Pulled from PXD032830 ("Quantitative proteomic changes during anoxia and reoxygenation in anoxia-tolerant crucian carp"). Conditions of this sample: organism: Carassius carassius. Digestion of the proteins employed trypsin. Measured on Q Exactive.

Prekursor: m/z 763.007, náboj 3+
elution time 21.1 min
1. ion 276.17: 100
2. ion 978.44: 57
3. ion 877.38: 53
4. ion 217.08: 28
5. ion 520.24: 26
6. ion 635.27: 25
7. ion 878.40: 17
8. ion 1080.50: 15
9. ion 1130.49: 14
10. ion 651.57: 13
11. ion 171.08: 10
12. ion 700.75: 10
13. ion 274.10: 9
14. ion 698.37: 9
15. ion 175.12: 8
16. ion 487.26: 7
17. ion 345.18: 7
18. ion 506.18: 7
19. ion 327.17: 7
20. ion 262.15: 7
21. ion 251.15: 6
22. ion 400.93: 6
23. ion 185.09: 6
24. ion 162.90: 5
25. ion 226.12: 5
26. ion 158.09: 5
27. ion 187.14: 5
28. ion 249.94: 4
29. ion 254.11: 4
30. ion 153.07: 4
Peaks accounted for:
- 175.12: y1 +R
- 276.17: y2 +T
- 520.24: y4 +ED
- 635.27: y5 +D
- 877.38: y7 +IE
- 978.44: y8 +T
- 217.08: b2 +TD
- 274.10: b3 +G
- 158.09: y1-NH3
- 327.17: internal KES-H2O
- 345.18: internal KES
Best candidate: TDGVKESSESTSTTIEDEDTR, probable, 90%
Modified residues: none; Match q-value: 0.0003; Neutral mass: 2285.999 Da